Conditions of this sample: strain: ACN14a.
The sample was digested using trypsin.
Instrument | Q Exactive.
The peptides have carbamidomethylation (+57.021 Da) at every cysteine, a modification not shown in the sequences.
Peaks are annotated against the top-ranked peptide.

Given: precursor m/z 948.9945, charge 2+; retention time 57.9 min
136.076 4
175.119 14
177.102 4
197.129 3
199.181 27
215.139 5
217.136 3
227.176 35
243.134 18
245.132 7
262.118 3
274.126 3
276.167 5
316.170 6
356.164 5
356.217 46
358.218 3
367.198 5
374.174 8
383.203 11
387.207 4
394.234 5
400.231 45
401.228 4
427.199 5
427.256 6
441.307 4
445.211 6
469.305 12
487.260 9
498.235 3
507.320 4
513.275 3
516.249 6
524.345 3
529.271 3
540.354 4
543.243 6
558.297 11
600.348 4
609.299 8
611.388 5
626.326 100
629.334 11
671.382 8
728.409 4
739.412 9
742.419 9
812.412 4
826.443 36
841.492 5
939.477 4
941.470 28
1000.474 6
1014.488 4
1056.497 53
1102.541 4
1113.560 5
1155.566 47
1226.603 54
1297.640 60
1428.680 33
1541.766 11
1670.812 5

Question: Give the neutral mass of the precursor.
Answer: 1895.974 Da = 2 × (m/z − 1.00728).

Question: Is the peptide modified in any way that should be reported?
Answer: Negative.

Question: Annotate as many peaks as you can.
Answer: 175.12 (y1), 199.18 (a2), 215.14 (internal LE-28), 217.14 (internal LM-28), 227.18 (b2), 243.13 (internal LE), 245.13 (internal LM), 316.17 (internal LMA), 356.16 (internal ELM-18), 356.22 (b3), 374.17 (internal ELM), 383.20 (y3-17), 387.21 (internal LMAA), 400.23 (y3), 441.31 (a4), 445.21 (internal ELMA), 469.31 (b4), 487.26 (internal LELM), 529.27 (y4), 600.35 (b5), 609.30 (y5-17), 626.33 (y5), 671.38 (b6), 739.41 (y6), 742.42 (b7), 826.44 (y7), 841.49 (b8), 941.47 (y8), 1056.50 (y9), 1155.57 (y10), 1226.60 (y11), 1297.64 (y12), 1428.68 (y13), 1541.77 (y14), 1670.81 (y15)

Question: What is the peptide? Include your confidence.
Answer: LLELMAAVDDSIPEPQR
Match probability: 99%
Alternatives: none